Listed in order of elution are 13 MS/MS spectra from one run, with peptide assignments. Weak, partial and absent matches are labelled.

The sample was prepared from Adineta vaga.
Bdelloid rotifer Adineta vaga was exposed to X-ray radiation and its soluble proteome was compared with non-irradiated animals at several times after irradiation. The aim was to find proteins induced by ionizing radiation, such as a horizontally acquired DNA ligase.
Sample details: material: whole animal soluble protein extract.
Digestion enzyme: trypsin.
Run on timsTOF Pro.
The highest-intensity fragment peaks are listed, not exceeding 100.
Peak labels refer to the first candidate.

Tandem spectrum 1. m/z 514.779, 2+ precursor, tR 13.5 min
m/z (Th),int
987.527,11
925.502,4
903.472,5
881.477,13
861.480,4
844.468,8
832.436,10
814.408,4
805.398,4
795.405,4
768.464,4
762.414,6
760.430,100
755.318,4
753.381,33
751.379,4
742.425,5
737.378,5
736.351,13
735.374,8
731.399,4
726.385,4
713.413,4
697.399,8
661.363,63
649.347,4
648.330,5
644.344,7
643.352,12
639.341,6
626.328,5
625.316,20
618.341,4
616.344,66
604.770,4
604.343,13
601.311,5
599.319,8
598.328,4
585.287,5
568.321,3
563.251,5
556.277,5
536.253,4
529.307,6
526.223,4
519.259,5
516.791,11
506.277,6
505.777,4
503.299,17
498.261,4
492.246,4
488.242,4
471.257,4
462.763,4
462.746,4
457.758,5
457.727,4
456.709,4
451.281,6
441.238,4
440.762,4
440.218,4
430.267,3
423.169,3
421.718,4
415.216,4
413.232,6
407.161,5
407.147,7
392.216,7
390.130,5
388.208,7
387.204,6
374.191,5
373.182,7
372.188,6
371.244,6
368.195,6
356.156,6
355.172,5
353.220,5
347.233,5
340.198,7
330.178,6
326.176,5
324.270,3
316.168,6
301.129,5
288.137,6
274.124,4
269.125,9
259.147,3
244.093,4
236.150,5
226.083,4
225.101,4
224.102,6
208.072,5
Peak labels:
y7: 760.430
y6: 661.363
y4: 503.299
y5: 604.343
y6-H2O: 643.352
b3: 269.125
y3-NH3: 373.182
a4: 340.198
y6-NH3: 644.344
y8-H2O^2: 413.232
b4: 368.195
b7: 639.341
y9^2: 457.758
y7-H2O: 742.425
precursor-H2O^2: 505.777
b8: 726.385
Candidates, best first:
  NAT(-18.01)VGTLSQR - leaning
Neutral mass: 1027.543 Da

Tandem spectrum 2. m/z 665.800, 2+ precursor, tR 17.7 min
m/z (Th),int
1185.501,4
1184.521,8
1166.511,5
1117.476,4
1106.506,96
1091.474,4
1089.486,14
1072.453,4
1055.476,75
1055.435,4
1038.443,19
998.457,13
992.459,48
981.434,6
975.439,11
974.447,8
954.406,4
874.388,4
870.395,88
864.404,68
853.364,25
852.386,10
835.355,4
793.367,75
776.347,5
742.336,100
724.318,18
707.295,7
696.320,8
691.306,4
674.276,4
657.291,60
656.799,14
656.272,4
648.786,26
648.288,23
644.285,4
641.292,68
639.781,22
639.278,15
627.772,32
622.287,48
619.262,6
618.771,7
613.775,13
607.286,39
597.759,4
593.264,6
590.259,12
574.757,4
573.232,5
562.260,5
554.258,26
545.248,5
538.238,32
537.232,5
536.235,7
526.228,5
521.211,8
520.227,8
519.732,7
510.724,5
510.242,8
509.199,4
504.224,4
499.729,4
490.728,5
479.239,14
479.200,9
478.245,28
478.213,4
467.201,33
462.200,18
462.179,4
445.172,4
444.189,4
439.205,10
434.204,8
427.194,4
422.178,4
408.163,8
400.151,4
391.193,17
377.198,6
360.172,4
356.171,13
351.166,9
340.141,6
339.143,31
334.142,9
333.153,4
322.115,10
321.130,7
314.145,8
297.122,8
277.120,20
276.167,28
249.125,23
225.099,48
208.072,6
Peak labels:
y9: 1106.506
y6: 793.367
y7: 864.404
precursor-NH3^2: 657.291
y8: 992.459
y10^2: 622.287
b2: 225.099
y5: 607.286
b4: 467.201
b5: 538.238
b3: 339.143
y4: 478.245
b7: 853.364
b6: 724.318
precursor-H2O^2: 656.799
y9-NH3: 1089.486
y10-NH3^2: 613.775
y5-NH3: 590.259
y8-NH3: 975.439
b3-NH3: 322.115
a4: 439.205
NQA internal: 314.145
b5-H2O: 520.227
a6: 696.320
b5-NH3: 521.211
a5: 510.242
y8-H2O: 974.447
b6-NH3: 707.295
b3-H2O: 321.130
y6-NH3: 776.347
y9-NH3^2: 545.248
b7-H2O: 835.355
Candidates, best first:
  SHNQAWEAAM(+15.99)R(+14.02) - fairly confident
Cleavages seen: 7 of 10
Neutral mass: 1329.585 Da
Order taken from the database: A8-R11

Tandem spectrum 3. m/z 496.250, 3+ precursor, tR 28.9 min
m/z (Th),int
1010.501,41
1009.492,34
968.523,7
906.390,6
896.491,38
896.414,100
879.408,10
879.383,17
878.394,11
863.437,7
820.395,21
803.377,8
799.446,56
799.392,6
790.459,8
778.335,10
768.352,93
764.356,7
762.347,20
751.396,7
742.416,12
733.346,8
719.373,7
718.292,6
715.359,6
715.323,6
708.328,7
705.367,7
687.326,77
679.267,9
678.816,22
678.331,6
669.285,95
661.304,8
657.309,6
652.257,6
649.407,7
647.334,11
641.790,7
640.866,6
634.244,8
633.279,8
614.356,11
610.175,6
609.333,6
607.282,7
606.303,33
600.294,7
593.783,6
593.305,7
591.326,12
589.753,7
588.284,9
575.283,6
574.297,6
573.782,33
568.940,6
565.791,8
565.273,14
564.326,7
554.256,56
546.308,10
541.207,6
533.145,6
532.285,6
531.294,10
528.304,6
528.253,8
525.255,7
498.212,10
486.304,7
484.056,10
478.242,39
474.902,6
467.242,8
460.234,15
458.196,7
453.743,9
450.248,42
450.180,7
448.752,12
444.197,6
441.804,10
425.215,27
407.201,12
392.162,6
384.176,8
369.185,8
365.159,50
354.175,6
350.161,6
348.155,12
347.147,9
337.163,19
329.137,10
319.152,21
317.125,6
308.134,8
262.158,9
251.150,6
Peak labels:
y7: 896.414
y5: 669.285
y6: 768.352
y12^2: 687.326
y4: 554.256
GST(-18.01)H internal: 365.159
a5: 450.248
y8 13C: 1010.501
b5: 478.242
y8: 1009.492
y9^2: 573.782
y3: 425.215
y12-NH3^2: 678.816
y7-NH3: 879.383
b5-H2O: 460.234
y9-NH3^2: 565.273
y3-H2O: 407.201
b6: 591.326
y7-H2O: 878.394
ST(-18.01)H internal: 308.134
b9^2: 467.242
y5-NH3: 652.257
HL internal: 251.150
Candidates, best first:
  LGST(-18.01)HLQVDEYSR - tentative
  LGS(-18.01)THLQVDEYSR - tentative
The doubt is over which residue is modified.
Neutral mass: 1485.728 Da

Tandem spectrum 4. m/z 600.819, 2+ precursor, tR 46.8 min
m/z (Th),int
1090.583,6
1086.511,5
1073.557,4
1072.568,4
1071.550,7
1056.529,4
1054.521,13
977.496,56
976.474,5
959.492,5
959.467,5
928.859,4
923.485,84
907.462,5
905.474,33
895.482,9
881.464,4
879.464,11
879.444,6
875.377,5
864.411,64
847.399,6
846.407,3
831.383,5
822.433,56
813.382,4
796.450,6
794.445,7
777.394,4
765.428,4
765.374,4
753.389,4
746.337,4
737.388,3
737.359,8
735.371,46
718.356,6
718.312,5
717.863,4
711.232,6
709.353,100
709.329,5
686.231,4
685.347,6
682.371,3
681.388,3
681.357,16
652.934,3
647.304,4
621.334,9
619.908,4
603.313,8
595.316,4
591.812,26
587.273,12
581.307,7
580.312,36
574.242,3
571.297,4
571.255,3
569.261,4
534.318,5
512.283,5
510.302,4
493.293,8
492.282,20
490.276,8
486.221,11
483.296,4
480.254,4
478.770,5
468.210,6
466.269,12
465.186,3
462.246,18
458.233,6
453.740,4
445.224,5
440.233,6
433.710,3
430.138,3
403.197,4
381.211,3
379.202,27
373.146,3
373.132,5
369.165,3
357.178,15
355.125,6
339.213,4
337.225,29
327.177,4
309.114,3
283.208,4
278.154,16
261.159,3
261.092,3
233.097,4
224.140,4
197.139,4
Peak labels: -
Candidates, best first: no peptide assigned
Neutral mass: 1199.623 Da

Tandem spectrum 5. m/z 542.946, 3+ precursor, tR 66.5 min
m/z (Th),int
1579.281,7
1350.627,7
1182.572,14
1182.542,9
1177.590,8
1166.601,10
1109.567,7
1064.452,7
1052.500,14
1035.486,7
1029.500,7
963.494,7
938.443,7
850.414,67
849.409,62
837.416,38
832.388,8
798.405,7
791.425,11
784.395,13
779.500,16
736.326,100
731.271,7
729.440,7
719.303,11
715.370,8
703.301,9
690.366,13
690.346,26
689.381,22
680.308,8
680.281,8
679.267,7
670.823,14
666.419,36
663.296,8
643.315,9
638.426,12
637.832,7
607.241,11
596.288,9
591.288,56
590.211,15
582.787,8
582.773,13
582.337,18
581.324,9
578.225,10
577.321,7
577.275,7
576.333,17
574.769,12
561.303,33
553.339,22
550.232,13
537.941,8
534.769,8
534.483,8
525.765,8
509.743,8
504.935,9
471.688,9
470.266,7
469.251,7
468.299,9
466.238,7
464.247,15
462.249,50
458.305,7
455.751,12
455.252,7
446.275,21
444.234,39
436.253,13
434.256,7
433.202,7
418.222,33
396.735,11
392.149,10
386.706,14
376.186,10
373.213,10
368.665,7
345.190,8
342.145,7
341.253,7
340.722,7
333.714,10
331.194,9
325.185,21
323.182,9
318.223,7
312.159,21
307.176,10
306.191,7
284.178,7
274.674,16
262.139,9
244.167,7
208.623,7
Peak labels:
b10^2: 591.288
b4: 462.249
b4-H2O: 444.234
y6: 837.416
y4: 561.303
y5: 690.346
b6: 689.381
b3: 325.185
y3: 446.275
y8: 1052.500
b7-H2O^2: 386.706
b10-NH3^2: 582.773
b3-H2O: 307.176
FEDW internal: 578.225
y10-NH3^2: 643.315
b6^2: 345.190
y8-NH3: 1035.486
HLNT internal: 466.238
b8^2: 469.251
y7: 938.443
b11-NH3: 1350.627
Candidates, best first:
  QLT(-18.01)HLNTFEDWLK - fairly confident
Cleavages seen: 8 of 12
Neutral mass: 1625.816 Da
Order taken from the database: Q1-T3, W11-K13

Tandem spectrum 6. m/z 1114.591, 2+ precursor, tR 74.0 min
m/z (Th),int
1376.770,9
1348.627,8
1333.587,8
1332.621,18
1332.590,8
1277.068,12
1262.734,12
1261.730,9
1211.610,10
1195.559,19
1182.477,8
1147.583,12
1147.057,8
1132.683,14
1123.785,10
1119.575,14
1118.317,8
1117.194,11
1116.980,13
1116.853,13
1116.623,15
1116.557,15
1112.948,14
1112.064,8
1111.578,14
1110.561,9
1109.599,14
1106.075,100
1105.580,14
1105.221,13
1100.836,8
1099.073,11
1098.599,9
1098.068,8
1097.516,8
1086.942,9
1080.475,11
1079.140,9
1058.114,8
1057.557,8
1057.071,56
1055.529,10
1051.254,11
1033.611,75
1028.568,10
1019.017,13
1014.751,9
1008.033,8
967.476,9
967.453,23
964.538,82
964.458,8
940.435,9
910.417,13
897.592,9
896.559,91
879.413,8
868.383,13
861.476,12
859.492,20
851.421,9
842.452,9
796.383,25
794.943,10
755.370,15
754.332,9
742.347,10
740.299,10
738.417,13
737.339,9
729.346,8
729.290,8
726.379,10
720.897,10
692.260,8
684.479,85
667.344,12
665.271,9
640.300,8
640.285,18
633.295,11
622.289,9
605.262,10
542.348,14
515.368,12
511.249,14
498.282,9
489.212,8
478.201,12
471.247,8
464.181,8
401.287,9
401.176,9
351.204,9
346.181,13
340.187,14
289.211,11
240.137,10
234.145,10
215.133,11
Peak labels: -
Candidates, best first: none found
Neutral mass: 2227.167 Da

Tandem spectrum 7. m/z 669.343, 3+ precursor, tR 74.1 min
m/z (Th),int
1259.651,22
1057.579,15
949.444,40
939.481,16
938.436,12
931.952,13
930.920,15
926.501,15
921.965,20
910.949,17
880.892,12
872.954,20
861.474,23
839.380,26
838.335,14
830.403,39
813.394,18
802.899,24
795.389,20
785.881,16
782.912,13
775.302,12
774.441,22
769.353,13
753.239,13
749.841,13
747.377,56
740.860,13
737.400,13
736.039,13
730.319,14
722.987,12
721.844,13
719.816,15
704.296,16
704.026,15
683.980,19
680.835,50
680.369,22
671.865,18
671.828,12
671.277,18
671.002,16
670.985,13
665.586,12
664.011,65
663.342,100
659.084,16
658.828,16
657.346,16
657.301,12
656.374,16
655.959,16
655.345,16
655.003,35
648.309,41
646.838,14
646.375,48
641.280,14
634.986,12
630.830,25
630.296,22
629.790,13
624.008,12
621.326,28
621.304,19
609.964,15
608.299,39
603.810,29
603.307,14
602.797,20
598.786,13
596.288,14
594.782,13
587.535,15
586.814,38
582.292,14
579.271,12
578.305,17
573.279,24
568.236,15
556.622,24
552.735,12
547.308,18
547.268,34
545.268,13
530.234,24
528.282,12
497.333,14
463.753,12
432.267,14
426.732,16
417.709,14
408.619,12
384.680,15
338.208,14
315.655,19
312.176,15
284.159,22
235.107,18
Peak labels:
precursor-H2O^3: 663.342
b6: 747.377
b12^2: 680.835
y6: 646.375
b5: 648.309
b8: 949.444
b15^2: 830.403
y11^2: 586.814
b4: 547.268
y12-H2O^2: 621.326
b4-NH3: 530.234
b10^2: 573.279
y8: 861.474
y7: 774.441
LT(-18.01)S internal: 284.159
b5-H2O: 630.296
y12: 1259.651
b17-NH3^2: 921.965
b5-H2O^2: 315.655
y5: 547.308
y11-NH3^2: 578.305
b14-H2O^2: 785.881
y9-H2O: 926.501
y10: 1057.579
b7^2: 417.709
b13-NH3^2: 721.844
b12-H2O^2: 671.828
y9-H2O^2: 463.753
Candidates, best first:
  RFQDTVSDLT(-18.01)SQVEALSK - fairly confident
Cleavages seen: 10 of 17
Neutral mass: 2005.007 Da
Order taken from the database: R1-D4, L9-T10, E14-A15, L16-K18

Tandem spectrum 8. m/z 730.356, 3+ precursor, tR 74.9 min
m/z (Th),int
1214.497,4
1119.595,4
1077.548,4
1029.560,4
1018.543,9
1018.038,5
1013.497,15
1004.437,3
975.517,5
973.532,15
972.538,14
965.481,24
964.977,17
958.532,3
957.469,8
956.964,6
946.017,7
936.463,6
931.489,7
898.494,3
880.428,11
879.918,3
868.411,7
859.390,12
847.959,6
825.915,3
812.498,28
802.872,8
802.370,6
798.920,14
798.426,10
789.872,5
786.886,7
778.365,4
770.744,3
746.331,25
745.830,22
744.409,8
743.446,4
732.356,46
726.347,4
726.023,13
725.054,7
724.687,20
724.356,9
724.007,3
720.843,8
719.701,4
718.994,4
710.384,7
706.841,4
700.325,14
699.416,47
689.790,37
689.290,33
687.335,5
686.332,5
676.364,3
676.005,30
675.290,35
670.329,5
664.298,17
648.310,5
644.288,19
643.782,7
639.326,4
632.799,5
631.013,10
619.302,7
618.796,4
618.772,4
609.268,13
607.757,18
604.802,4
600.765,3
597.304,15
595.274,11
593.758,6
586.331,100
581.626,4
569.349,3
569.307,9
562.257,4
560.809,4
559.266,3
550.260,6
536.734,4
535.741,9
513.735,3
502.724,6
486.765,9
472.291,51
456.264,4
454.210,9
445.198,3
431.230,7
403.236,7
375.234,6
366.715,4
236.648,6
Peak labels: -
Candidates, best first: unknown
Neutral mass: 2188.046 Da

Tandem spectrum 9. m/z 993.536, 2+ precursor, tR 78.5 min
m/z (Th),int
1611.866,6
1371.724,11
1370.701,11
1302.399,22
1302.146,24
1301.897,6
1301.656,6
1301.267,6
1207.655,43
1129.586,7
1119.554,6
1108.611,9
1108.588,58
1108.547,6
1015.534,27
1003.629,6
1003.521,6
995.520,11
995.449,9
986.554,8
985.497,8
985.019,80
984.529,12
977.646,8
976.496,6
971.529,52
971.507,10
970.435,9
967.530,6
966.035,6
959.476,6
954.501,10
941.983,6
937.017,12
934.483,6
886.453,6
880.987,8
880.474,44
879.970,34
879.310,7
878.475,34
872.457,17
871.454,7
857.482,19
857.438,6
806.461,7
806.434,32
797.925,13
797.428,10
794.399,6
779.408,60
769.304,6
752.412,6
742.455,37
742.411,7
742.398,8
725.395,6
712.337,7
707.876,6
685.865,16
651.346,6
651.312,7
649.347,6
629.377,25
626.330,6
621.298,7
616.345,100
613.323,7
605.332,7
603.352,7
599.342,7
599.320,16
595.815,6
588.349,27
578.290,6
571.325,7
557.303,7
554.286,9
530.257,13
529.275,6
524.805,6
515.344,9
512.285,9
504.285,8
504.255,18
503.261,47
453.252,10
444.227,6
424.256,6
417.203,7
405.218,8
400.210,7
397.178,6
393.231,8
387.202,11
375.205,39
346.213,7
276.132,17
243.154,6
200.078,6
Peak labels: -
Candidates, best first: unknown
Neutral mass: 1985.057 Da

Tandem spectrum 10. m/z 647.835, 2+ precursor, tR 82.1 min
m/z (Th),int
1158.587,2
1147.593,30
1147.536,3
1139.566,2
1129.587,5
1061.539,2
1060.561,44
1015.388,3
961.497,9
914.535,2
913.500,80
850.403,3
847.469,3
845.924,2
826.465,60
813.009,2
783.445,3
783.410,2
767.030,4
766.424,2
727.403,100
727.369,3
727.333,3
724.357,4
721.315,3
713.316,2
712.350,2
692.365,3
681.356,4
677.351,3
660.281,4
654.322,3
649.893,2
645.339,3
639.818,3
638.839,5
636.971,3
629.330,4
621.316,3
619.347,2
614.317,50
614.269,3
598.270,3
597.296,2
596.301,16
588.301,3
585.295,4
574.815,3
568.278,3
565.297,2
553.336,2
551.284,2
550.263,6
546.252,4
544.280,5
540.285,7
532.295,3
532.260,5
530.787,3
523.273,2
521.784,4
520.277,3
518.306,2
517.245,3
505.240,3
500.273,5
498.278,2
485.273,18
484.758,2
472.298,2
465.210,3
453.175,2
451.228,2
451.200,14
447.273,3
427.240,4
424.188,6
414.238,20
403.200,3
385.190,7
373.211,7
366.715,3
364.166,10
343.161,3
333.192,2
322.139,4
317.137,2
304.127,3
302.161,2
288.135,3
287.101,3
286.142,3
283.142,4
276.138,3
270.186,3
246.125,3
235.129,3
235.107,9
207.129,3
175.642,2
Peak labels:
y7: 727.403
y9: 913.500
y8: 826.465
y6: 614.317
y10: 1060.561
y11: 1147.593
y4: 414.238
y5: 485.273
y6-H2O: 596.301
b4-H2O: 451.200
b3-H2O: 364.166
b2: 235.107
a5: 540.285
b5-H2O: 550.263
precursor-H2O^2: 638.839
y11-H2O: 1129.587
y3-H2O: 283.142
SFS internal: 322.139
b6: 681.356
y10-H2O^2: 521.784
SFS-H2O internal: 304.127
b5: 568.278
y10^2: 530.787
y6-NH3: 597.296
y11-H2O^2: 565.297
Candidates, best first:
  FSFSVLEALN(-17.03)GK - leaning
Neutral mass: 1293.655 Da

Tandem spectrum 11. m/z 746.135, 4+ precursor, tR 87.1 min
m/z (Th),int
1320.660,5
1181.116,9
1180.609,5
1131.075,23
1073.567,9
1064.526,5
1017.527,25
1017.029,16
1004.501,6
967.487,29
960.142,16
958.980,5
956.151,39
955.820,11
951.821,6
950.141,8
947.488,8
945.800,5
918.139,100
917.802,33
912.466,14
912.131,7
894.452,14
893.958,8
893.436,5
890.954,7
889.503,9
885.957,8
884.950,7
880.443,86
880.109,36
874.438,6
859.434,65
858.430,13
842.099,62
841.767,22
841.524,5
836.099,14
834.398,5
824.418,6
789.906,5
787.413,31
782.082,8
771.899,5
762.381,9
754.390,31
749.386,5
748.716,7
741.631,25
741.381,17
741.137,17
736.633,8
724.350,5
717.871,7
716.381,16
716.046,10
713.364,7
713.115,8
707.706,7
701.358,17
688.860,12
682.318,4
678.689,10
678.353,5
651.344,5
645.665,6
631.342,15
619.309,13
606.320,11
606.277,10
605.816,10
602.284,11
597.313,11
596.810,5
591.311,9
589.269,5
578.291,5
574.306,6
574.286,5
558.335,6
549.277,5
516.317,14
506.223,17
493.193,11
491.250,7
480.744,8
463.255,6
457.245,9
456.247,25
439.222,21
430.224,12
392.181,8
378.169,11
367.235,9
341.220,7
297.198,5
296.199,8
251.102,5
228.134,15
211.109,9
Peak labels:
y7: 859.434
precursor-NH3^4: 741.631
precursor-H2O^4: 741.381
y5: 631.342
b2: 228.134
y4: 516.317
y7^2: 430.224
b2-NH3: 211.109
y6: 762.381
y8^2: 480.744
b3: 341.220
y22^2: 1320.660
y9^2: 549.277
Candidates, best first:
  LNLEYVDIVFAHRPDTHTPMDEIVR as its M+1 isotope - fairly confident
Cleavages seen: 8 of 24
Neutral mass: 2980.511 Da (M+1 peak)
Order taken from the database: L1-N2, E4-T16, E22-R25

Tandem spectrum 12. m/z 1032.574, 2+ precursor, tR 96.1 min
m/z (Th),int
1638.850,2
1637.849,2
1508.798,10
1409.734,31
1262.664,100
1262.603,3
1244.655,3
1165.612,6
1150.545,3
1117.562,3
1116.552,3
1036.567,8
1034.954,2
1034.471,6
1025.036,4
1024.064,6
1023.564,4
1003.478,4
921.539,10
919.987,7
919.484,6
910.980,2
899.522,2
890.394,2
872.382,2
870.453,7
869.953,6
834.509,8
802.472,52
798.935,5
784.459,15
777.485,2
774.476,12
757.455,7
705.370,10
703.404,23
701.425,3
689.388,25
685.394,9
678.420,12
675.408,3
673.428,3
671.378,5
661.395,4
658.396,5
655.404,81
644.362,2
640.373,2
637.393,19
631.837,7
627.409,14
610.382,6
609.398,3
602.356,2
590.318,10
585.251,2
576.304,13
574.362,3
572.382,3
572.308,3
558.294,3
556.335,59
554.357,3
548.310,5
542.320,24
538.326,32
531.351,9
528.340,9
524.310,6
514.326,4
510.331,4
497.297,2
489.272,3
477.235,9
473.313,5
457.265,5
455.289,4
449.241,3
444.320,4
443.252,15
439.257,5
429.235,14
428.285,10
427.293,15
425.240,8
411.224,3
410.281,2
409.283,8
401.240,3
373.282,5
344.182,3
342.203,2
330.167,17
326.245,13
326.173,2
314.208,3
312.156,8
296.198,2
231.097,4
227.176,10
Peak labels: -
Candidates, best first: no reliable match
Neutral mass: 2063.133 Da

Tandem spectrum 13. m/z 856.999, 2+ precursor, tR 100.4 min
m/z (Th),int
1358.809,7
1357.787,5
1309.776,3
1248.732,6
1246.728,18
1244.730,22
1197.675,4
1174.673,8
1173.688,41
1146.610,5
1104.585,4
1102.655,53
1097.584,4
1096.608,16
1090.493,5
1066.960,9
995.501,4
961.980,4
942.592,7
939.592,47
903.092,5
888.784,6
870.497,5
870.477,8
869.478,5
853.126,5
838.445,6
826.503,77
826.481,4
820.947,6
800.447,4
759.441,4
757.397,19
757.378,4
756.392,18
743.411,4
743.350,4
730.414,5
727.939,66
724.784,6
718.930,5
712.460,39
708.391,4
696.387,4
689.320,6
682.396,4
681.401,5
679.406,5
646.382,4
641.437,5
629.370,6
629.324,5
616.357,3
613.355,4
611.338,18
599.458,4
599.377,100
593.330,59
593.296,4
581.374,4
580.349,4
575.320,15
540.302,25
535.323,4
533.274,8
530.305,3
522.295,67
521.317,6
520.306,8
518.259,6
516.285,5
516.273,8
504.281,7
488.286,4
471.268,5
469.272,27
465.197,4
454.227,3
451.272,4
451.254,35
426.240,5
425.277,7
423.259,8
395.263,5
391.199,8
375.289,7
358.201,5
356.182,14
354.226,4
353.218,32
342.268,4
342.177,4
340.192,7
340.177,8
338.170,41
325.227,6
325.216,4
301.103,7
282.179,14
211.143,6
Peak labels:
y5: 599.377
y7: 826.503
y13^2: 727.939
y9: 1102.655
y8: 939.592
y10: 1173.688
y6: 712.460
PIAA internal: 353.218
y11: 1244.730
b11-NH3: 1096.608
YLN internal: 391.199
YLNI internal: 504.281
PIAAYL internal: 629.370
b6-H2O: 521.317
y13-H2O^2: 718.930
y12: 1357.787
y12^2: 679.406
PIAAY internal: 516.285
y5-H2O: 581.374
NIPE internal: 454.227
Candidates, best first:
  GLSPIAAYLNIPEIIK as its M+1 isotope - confident
Cleavages seen: 9 of 15
Neutral mass: 1711.983 Da (M+1 peak)
Order taken from the database: G1-S3, P12-K16